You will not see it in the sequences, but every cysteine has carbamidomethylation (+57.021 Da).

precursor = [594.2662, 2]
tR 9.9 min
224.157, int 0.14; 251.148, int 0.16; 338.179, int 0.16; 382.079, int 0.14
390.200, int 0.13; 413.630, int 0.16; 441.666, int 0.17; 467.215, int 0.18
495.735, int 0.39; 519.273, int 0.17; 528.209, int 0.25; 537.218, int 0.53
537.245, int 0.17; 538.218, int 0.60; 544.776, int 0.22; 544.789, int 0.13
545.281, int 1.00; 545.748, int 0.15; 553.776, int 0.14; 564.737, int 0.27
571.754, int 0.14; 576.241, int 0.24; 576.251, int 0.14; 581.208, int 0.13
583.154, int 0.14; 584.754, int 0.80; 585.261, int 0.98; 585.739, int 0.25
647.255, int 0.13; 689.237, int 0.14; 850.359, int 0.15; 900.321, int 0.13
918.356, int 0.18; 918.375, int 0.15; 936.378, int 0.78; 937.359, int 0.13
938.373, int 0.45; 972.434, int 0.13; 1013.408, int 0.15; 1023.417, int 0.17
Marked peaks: y5 (647.255), b9 (1013.408), prec-98^2 (545.281), prec-18^2 (585.261), prec-17^2 (585.739)
Sequences that fit:
- RPGTEAASY[Phospho]R | 40%
- LHSY[Phospho]SSPSTK as its M+1 isotope | 20%
- RPGTEAAS[Phospho]YR | 5%

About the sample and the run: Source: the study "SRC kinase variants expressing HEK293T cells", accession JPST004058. This sample is of Homo sapiens origin. Conditions of this sample: strain: HEK293T; material: cell lysate; extract: TiO2 phosphopeptide enrichment. The sample was digested using trypsin.